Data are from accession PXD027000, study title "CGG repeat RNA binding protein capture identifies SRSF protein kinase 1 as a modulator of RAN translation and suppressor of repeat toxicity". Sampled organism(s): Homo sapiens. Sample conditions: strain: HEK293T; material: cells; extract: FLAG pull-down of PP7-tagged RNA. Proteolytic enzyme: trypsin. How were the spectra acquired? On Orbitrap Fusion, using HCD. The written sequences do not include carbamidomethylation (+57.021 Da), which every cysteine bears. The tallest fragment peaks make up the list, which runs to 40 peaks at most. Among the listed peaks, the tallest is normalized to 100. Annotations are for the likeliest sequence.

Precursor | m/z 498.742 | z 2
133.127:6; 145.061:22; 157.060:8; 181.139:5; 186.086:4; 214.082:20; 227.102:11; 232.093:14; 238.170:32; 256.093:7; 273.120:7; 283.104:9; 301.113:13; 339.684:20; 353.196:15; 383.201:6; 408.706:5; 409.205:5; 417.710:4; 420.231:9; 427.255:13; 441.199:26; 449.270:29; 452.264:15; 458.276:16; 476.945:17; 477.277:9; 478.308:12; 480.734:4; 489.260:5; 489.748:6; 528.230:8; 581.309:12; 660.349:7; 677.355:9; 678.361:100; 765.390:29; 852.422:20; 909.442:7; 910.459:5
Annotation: y2+ = 238.170; y3+ = 353.196; y4+ = 452.264; y5+ = 581.309; y6+ = 678.361; y6++ = 339.684; y7+ = 765.390; y7++ = 383.201; y8+ = 852.422; y9+ = 909.442; b2+ = 145.061; b3+ = 232.093; y1-H2O+ = 133.127; y6-H2O+ = 660.349; y8-H2O++ = 417.710; b3-H2O+ = 214.082; b4-H2O+ = 301.113; int. PE = 227.102; int. PEVD = 441.199; int. PEVDS = 528.230
Candidates:
* SGSSPEVDSK[+4.0251]: confident, 99%
Source protein: Serine/arginine repetitive matrix protein 2 (SRRM2, Q9UQ35)
Protein positions: 1579-1588
Precursor neutral mass: 995.469 Da
Stretches of unproven order: S9-K10